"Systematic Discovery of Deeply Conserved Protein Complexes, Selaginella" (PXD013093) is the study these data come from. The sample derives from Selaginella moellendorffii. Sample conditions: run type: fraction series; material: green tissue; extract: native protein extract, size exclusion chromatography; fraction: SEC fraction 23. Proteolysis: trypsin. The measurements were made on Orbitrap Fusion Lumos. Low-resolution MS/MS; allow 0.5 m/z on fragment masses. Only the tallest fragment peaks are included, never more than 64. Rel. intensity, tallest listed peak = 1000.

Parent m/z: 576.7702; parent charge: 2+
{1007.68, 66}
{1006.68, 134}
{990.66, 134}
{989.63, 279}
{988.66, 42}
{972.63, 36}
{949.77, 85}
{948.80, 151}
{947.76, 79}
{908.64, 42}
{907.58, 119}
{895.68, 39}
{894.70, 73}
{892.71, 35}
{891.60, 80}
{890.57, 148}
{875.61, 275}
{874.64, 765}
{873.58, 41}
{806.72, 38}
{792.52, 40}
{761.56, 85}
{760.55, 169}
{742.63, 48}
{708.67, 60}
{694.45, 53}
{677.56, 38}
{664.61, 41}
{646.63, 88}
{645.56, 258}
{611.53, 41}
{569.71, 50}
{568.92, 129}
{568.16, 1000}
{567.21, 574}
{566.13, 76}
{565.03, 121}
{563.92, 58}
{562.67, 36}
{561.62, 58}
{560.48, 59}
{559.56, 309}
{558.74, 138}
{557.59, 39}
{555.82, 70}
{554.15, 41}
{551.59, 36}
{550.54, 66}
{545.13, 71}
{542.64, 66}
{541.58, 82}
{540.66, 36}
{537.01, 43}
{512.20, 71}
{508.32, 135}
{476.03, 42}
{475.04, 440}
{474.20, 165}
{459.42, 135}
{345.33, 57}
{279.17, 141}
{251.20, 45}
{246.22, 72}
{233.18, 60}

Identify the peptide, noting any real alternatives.
YDNDWNVVK (prob. 99%)

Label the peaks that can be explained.
251.20	a2
279.17	b2
345.33	y3
459.42	y4
508.32	b4
568.16	precursor-18^2
645.56	y5
646.63	y5 iso1
694.45	b5
742.63	y6-18
760.55	y6
761.56	y6 iso1
874.64	y7
875.61	y7 iso1
890.57	b7-17
891.60	b7-17 iso1
907.58	b7
908.64	b7 iso1
972.63	y8-17
989.63	y8
990.66	y8 iso1
1006.68	b8
1007.68	b8 iso1

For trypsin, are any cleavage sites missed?
Count: 0.